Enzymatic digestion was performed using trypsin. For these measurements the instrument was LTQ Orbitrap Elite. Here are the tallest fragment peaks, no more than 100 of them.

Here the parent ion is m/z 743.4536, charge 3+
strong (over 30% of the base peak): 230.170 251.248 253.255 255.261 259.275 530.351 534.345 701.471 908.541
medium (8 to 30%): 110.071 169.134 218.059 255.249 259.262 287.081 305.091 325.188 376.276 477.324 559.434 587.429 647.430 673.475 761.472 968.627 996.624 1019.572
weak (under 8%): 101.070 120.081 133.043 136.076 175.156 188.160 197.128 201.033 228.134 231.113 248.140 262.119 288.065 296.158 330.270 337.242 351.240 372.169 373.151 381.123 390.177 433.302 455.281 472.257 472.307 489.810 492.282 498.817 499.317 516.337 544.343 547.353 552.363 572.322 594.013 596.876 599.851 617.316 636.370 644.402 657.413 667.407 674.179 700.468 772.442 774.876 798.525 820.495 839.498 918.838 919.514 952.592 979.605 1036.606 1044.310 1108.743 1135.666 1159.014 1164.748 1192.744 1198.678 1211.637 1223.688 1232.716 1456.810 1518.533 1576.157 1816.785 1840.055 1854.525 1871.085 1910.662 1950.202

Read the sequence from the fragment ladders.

The neutral mass of the precursor (m/z 743.4536, 3+) is 2227.339 Da.

y series, read from the C-terminus, beginning at water plus a proton (19.018):
y1 376.276: +357.258 = K(+229.16)
y2 477.324: +101.048 = T
y3 534.345: +57.021 = G
y4 647.430: +113.085 = L/I
y5 761.472: +114.042 = N
y6 908.541: +147.069 = F
y7 1036.606: +128.065 = Q
y8 1135.666: +99.060 = V
y9 1232.716: +97.050 = P
End of the y ladder to MH+: 995.63 = unidentified residues

From a start of one proton (1.007), the b ions read from the N-terminal end:
b1 587.429: +586.422 = K(+229.16) with the terminal +229.16
b2 701.471: +114.042 = N
b3 798.525: +97.054 = P
b5 996.624: +198.099 = a gap, perhaps P + T
b7 1192.744: +196.120 = a gap, perhaps P + V

Result: (+229.16)-K(+229.16)NP[gap 198.099]PVQFNLGTK(+229.16), incomplete where a mass is shown. L is written for L/I.

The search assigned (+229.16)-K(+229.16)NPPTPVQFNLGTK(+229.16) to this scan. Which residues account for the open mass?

The gap of 198.099 is PT, calculated 198.100.
Calculated mass 2227.330 Da; observed 2227.339 Da.

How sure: firm
Interpreted peaks:
y1: 376.276
y2: 477.324
y3: 534.345
y4: 647.430
y5: 761.472
y6: 908.541
y7: 1036.606
y8: 1135.666
y9: 1232.716
b1: 587.429
b2: 701.471
b2++: 351.240
b3: 798.525
b5: 996.624
b5++: 498.817
b7: 1192.744
b7++: 596.876
y3-H2O: 516.337
y7-NH3: 1019.572
b5-NH3: 979.605
b5-H2O++: 489.810
b11-NH3++: 839.498
a1: 559.434
a2: 673.475
a5: 968.627
a7: 1164.748
int. PPT: 296.158
int. PVQ: 325.188
int. QFN: 390.177
int. PVQF: 472.257
int. PPTPV: 492.282
imm Q: 101.070
imm F: 120.081
tag ion: 230.170